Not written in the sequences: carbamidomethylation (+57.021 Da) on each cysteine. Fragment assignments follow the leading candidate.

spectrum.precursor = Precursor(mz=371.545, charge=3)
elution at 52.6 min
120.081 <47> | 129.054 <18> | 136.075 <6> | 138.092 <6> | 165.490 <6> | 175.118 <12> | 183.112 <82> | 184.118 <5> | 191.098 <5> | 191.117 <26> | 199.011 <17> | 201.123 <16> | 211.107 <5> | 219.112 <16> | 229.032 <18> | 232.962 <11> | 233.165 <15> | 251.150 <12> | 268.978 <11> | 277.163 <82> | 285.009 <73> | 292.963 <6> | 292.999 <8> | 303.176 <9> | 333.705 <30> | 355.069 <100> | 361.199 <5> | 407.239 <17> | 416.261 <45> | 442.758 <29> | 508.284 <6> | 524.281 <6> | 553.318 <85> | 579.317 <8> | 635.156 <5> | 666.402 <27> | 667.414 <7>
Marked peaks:
y1: 175.118
y2: 303.176
y3: 416.261
y4: 553.318
y4²⁺: 277.163
y5: 666.402
y5²⁺: 333.705
y6²⁺: 407.239
y7²⁺: 442.758
b2-H2O: 211.107
a2: 201.123
internal-AF-CO: 191.117
internal-AF: 219.112
internal-IH: 251.150
immonium F: 120.081
Interpretation: EVAFIHIQR
Assignment confidence: 99%
Calculated mass: 1111.6138 Da; Matched intensity: 52%; From protein: Apical junction component 1 homolog (AJM1, C9J069); Species: Homo sapiens; Neutral mass: 1111.613 Da; Residues whose order the peaks leave open: E1-V2

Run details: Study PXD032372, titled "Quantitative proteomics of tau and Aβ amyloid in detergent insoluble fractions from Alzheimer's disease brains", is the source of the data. Species: Homo sapiens. Experimental condition: material: frontal cortex; clinical group: Alzheimer's disease. Digestion enzyme: trypsin. Instrument: Orbitrap Eclipse, HCD.